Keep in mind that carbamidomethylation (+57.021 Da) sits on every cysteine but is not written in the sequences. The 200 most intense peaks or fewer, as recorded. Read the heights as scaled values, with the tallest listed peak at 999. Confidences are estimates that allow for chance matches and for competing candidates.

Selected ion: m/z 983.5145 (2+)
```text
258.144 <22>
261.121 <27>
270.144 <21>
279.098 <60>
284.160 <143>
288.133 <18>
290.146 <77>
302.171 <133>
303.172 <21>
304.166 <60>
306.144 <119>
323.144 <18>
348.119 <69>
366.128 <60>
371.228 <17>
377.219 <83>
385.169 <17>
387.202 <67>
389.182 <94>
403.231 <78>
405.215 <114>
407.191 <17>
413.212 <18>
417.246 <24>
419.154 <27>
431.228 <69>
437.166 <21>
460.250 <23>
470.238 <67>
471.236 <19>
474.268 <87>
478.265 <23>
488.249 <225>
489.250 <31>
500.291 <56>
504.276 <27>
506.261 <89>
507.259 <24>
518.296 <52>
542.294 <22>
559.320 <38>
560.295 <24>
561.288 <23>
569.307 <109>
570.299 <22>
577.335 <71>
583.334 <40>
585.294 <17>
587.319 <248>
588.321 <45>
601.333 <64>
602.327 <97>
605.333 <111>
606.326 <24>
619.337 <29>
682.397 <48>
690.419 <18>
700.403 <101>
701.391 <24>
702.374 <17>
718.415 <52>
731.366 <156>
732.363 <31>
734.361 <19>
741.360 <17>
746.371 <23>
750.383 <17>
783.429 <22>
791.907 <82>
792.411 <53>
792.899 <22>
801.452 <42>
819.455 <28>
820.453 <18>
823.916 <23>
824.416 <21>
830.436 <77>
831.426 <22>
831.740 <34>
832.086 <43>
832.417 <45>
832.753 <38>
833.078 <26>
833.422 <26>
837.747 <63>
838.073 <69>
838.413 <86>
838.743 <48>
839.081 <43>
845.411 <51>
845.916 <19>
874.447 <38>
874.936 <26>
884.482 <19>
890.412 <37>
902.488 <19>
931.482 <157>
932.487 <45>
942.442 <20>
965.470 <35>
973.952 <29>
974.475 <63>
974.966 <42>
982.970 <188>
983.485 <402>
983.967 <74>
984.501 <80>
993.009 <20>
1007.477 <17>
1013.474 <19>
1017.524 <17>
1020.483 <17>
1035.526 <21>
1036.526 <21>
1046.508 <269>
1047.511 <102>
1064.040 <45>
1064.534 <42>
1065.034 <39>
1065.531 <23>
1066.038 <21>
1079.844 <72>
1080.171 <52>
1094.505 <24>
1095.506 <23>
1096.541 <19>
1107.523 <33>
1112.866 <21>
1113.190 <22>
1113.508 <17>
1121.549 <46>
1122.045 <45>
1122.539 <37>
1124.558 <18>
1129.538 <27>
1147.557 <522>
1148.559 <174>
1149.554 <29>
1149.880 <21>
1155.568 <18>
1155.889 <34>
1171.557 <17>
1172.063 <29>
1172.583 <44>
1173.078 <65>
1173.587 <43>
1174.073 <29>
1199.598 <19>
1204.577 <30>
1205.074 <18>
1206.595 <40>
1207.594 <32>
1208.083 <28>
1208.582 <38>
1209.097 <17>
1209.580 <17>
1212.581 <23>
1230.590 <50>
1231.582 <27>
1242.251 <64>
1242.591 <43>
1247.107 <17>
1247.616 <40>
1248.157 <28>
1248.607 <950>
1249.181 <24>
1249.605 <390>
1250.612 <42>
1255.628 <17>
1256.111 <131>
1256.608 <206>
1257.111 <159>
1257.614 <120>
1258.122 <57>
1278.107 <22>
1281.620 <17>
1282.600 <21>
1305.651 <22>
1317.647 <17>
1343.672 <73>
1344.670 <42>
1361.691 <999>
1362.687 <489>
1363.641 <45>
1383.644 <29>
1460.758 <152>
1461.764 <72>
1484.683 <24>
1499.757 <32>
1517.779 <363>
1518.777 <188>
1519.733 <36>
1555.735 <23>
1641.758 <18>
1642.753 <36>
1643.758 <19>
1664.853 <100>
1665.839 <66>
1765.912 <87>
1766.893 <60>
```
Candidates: {"TVTFGVLTTDTVEQAIDR": "99%"}
Monoisotopic mass: 1965.0055 Da
Error: +4.6 ppm
Explained intensity: 58%
Bond coverage: 15 of 17
Protein match: 6,7-dimethyl-8-ribityllumazine synthase (ribH, Q1D349)
Taxon: Myxococcus xanthus
Stretches of unproven order: T1-V2, D17-R18
Annotated peaks: y12 1361.69 | y11 1248.61 | y10 1147.56 | y12+i 1362.69 | y11+i 1249.61 | y14 1517.78 | y9 1046.51 | b6-H2O 587.32 | b5-H2O 488.25 | y14+i 1518.78 | y10+i 1148.56 | y8 931.48 | y6 731.37 | y13 1460.76 | b3-H2O 284.16 | b3 302.17 | int TFG 306.14 | int VTFG 405.22 | b6 605.33 | y9+i 1047.51 | b7-H2O 700.40 | y15 1664.85 | y5 602.33 | b5 506.26 | y16 1765.91 | y4 474.27 | y3 403.23 | y7 830.44 | y2 290.15 | y12-H2O 1343.67 | y13+i 1461.76 | a6 577.34 | b4-H2O 431.23 | int FGV 304.17 | b7 718.42 | y11-H2O 1230.59 | b6-H2O+i 588.32 | y8+i 932.49 | y12-H2O+i 1344.67 | b8-H2O 801.45 | y11+2i 1250.61 | y16-H2O(2+) 874.45 | y14-H2O 1499.76 | y6+i 732.36 | b5-H2O+i 489.25 | y10+2i 1149.55 | b8 819.46 | y10-H2O 1129.54 | y16-NH3(2+) 874.94 | y15-H2O(2+) 823.92 | a5 478.27 | b3+i 303.17 | b10 1035.53 | b10+i 1036.53 | y15-H2O(2+)+i 824.42 | b9-H2O 902.49 | int TFG-H2O 288.13 | a7 690.42 | b8+i 820.45 | y14-H2O(2+) 750.38 | b10-H2O 1017.52 | y5-NH3 585.29 | int GVLT 371.23

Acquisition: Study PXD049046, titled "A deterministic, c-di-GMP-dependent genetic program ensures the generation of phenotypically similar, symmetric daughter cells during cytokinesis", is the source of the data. The sample was obtained from Myxococcus xanthus. Conditions of this sample: material: cells; treatment: biotin 100 µM and cephalexin 35 µg/ml; time: 4 h; medium: 1% CTT liquid medium; extract: streptavidin enrichment of biotinylated proteins, on-bead tryptic digest. enzyme=trypsin. The spectra come from Orbitrap Exploris 480, and fragmentation was by HCD.